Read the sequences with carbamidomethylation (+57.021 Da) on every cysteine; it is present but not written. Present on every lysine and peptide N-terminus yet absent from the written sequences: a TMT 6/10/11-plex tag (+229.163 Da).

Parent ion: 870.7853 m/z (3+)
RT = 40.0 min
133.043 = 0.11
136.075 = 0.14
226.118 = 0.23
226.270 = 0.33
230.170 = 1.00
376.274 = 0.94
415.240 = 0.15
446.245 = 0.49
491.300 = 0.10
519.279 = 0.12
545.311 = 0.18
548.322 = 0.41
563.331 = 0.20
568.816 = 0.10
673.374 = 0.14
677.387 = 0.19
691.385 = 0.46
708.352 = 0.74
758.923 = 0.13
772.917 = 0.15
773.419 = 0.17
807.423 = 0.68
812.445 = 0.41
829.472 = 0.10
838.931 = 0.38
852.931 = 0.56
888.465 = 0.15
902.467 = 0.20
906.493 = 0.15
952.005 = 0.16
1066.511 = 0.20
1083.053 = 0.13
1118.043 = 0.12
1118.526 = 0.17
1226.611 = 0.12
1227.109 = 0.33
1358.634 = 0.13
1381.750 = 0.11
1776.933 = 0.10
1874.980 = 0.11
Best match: TDVQRPQVVEYCVVCGDK, probability 0.99
Formula: C106[13C]8H186N28[15N]2O35S2 | Theoretical neutral mass: 2609.3347 Da | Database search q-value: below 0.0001 | Protein's organism: Homo sapiens | Measured neutral mass: 2609.334 Da | Order not shown by the fragments: T1-D2, P6-V9
Assignments:
133.043 = 0.11 "imm(C(cam))"
136.075 = 0.14 "imm(Y)"
226.118 = 0.23 "internal PQ"
226.270 = 0.33 "?"
230.170 = 1.00 "cleaved tag"
376.274 = 0.94 "y1"
415.240 = 0.15 "b5^2"
446.245 = 0.49 "b2"
491.300 = 0.10 "y2"
519.279 = 0.12 "b7-17^2"
545.311 = 0.18 "b3"
548.322 = 0.41 "y3"
563.331 = 0.20 "?"
568.816 = 0.10 "b8-17^2"
673.374 = 0.14 "b4"
677.387 = 0.19 "?"
691.385 = 0.46 "b10^2"
708.352 = 0.74 "y4"
758.923 = 0.13 "?"
772.917 = 0.15 "b11^2"
773.419 = 0.17 "b11^2 isotope"
807.423 = 0.68 "y5"
812.445 = 0.41 "b5-17"
829.472 = 0.10 "b5"
838.931 = 0.38 "?"
852.931 = 0.56 "b12^2"
888.465 = 0.15 "?"
902.467 = 0.20 "b13^2"
906.493 = 0.15 "y6"
952.005 = 0.16 "b14^2"
1066.511 = 0.20 "y7"
1083.053 = 0.13 "y16^2"
1118.043 = 0.12 "b17^2"
1118.526 = 0.17 "?"
1226.611 = 0.12 "?"
1227.109 = 0.33 "?"
1358.634 = 0.13 "y9"
1381.750 = 0.11 "b10"
1776.933 = 0.10 "?"
1874.980 = 0.11 "?"

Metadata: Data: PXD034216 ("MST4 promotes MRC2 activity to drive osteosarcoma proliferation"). The sample derives from Homo sapiens. Experimental condition: strain: SaOS-2; material: osteosarcoma cells; tmt mix: MST4 overexpression and empty vector control, three replicates each. The digest was prepared with trypsin. Instrument: Orbitrap Fusion, HCD.